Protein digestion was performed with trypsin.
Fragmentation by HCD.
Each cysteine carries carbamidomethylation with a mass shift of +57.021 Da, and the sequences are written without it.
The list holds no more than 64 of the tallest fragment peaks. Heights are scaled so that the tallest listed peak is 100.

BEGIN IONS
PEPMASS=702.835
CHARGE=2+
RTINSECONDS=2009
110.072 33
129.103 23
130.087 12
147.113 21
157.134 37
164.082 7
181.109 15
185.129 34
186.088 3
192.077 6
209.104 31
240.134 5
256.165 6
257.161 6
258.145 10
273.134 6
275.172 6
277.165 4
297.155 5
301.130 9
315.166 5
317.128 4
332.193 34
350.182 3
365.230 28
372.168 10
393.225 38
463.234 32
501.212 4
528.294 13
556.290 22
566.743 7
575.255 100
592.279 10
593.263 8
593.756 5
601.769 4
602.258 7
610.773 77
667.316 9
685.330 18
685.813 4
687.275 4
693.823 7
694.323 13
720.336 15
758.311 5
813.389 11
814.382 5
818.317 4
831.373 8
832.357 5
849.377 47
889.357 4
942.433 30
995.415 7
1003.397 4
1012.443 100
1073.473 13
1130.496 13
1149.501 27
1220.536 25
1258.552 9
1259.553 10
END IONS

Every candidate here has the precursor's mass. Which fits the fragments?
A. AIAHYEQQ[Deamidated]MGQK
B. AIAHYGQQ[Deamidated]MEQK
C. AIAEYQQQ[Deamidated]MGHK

Option A.

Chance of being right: 0.98
Ions assigned: 110.072: immonium H, 129.103: y1-H2O, 130.087: y1-NH3, 147.113: y1, 157.134: a2, 181.109: int. AH-CO, 185.129: b2, 186.088: int. GQ, 209.104: int. AH, 256.165: b3, 257.161: y2-H2O, 258.145: y2-NH3, 273.134: int. HY-CO, 275.172: y2, 301.130: int. HY, 315.166: y3-NH3, 317.128: int. MGQ, 332.193: y3, 365.230: a4, 372.168: int. AHY, 393.225: b4, 463.234: y4, 501.212: int. AHYE, 528.294: a5, 556.290: b5, 566.743: y9-NH3^2, 575.255: y9^2, 592.279: y5, 601.769: y10-H2O^2, 602.258: y10-NH3^2, 610.773: y10^2, 667.316: y11^2, 685.330: b6, 693.823: parent-H2O^2, 694.323: parent-NH3^2, 720.336: y6, 813.389: b7, 831.373: y7-H2O, 832.357: y7-NH3, 849.377: y7, 942.433: b8, 995.415: y8-NH3, 1012.443: y8, 1073.473: b9, 1130.496: b10, 1149.501: y9, 1220.536: y10, 1258.552: b11, 1259.553: b11 isotope